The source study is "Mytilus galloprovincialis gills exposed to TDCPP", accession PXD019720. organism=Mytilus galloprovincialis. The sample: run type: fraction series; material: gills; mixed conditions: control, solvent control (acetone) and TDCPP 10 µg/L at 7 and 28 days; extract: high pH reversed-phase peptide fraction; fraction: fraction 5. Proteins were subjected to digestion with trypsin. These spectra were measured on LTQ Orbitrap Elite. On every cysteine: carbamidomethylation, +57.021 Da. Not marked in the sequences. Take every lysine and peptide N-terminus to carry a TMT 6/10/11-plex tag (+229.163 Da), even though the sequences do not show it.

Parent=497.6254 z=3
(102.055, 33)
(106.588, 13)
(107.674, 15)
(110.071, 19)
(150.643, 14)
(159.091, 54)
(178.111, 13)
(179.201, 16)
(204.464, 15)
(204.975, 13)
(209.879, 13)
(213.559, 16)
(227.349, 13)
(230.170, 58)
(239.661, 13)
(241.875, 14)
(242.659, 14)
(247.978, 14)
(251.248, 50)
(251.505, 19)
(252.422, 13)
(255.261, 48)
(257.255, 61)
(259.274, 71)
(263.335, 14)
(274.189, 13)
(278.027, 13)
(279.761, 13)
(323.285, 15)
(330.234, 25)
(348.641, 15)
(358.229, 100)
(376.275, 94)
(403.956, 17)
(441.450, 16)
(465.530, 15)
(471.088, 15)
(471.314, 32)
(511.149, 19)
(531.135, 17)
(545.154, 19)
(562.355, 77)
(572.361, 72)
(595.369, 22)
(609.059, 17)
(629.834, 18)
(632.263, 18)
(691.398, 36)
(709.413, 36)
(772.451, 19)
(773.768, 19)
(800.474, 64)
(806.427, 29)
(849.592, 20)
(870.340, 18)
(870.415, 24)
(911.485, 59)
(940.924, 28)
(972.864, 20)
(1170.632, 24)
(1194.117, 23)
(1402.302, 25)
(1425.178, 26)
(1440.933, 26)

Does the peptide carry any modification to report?
None to report.

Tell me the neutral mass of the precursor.
The value is 1489.854 Da, the product of (m/z − 1.00728) and 3.

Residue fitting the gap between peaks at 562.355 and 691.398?
The two peaks differ by 129.043; this matches glutamate (E), residue mass 129.043.

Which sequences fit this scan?
QLTLDEWK
Reliability: 0.99
Next best: none

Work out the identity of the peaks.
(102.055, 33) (E immonium)
(106.588, 13) (n/a)
(107.674, 15) (n/a)
(110.071, 19) (n/a)
(150.643, 14) (n/a)
(159.091, 54) (W immonium)
(178.111, 13) (n/a)
(179.201, 16) (n/a)
(204.464, 15) (n/a)
(204.975, 13) (n/a)
(209.879, 13) (n/a)
(213.559, 16) (n/a)
(227.349, 13) (n/a)
(230.170, 58) (intact tag)
(239.661, 13) (n/a)
(241.875, 14) (n/a)
(242.659, 14) (n/a)
(247.978, 14) (n/a)
(251.248, 50) (n/a)
(251.505, 19) (n/a)
(252.422, 13) (n/a)
(255.261, 48) (n/a)
(257.255, 61) (n/a)
(259.274, 71) (n/a)
(263.335, 14) (n/a)
(274.189, 13) (n/a)
(278.027, 13) (n/a)
(279.761, 13) (n/a)
(323.285, 15) (n/a)
(330.234, 25) (a1)
(348.641, 15) (n/a)
(358.229, 100) (b1)
(376.275, 94) (y1)
(403.956, 17) (n/a)
(441.450, 16) (n/a)
(465.530, 15) (n/a)
(471.088, 15) (n/a)
(471.314, 32) (b2)
(511.149, 19) (n/a)
(531.135, 17) (n/a)
(545.154, 19) (n/a)
(562.355, 77) (y2)
(572.361, 72) (b3)
(595.369, 22) (n/a)
(609.059, 17) (n/a)
(629.834, 18) (n/a)
(632.263, 18) (n/a)
(691.398, 36) (y3)
(709.413, 36) (n/a)
(772.451, 19) (n/a)
(773.768, 19) (n/a)
(800.474, 64) (b5)
(806.427, 29) (y4)
(849.592, 20) (n/a)
(870.340, 18) (n/a)
(870.415, 24) (n/a)
(911.485, 59) (n/a)
(940.924, 28) (n/a)
(972.864, 20) (n/a)
(1170.632, 24) (n/a)
(1194.117, 23) (n/a)
(1402.302, 25) (n/a)
(1425.178, 26) (n/a)
(1440.933, 26) (n/a)

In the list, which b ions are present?
b1, b2, b3 and b5.

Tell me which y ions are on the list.
y1, y2, y3 and y4.